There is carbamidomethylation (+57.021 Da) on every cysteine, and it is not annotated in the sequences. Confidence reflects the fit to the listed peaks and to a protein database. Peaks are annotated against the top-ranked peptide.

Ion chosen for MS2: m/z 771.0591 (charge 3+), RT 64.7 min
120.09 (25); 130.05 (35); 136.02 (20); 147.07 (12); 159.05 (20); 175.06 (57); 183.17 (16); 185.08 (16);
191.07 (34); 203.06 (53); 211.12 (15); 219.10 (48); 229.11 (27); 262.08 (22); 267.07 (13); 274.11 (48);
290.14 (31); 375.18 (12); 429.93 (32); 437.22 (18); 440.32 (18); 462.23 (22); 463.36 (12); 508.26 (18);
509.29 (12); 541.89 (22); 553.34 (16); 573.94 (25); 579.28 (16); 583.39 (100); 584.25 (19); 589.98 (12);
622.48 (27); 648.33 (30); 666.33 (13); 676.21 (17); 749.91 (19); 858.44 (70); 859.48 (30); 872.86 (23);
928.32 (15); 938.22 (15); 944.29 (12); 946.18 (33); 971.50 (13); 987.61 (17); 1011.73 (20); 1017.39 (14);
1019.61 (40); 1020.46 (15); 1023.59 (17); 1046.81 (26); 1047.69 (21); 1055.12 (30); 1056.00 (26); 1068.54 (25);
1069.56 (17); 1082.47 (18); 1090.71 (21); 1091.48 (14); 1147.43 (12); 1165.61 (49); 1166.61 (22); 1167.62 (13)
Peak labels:
y1 +K 147.07
y2 +D 262.08
y3 +L 375.18
y4 +S 462.23
y5 +W 648.33
y7 +PI 858.44
y7++ 429.93
y8 +L 971.50
y9 +P 1068.54
y10 +P 1165.61
y10++ 583.39
y16++ 946.18
y17++ +F 1019.61
y18++ +A 1055.12
y19++ +A 1090.71
b2 +MA 203.06
b3 +A 274.11
b9 1017.39
b10++ +E 573.94
b11++ +P 622.48
y1-NH3 130.05
b2-H2O 185.08
a2 175.06
imm F 120.09
imm W 159.05
y7 13C 859.48
y9 13C 1069.56
y10 13C 1166.61
Call: MAAFM(ox)ALQHEPPLPIWSLDK
Estimated confidence: strong, 95%
Next best: -
PTMs: oxidation on M5
Monoisotopic mass: 2310.1541 Da
Explained intensity: 57%
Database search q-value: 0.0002
Source protein: 3-isopropylmalate dehydrogenase (LEU2, P04173)
Position in protein: 173-192
Organism: Saccharomyces cerevisiae
Precursor neutral mass: 2310.155 Da
Order taken from the database: M5-H9, P14-I15

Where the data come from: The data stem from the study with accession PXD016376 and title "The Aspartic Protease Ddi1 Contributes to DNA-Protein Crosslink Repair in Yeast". Source species: Saccharomyces cerevisiae. The study asks whether the conserved aspartic protease Ddi1 helps repair DNA-protein crosslinks in budding yeast. Chromatin from yeast lacking WSS1 and DDI1, complemented with either wild-type DDI1 or the protease-dead ddi1-D220A and treated with hydroxyurea, was compared by SILAC proteomics. Digestion enzyme: trypsin. The instrument in this experiment was Orbitrap Fusion; ions were fragmented by HCD. Fragments were measured at unit resolution, so match them within 0.5 m/z.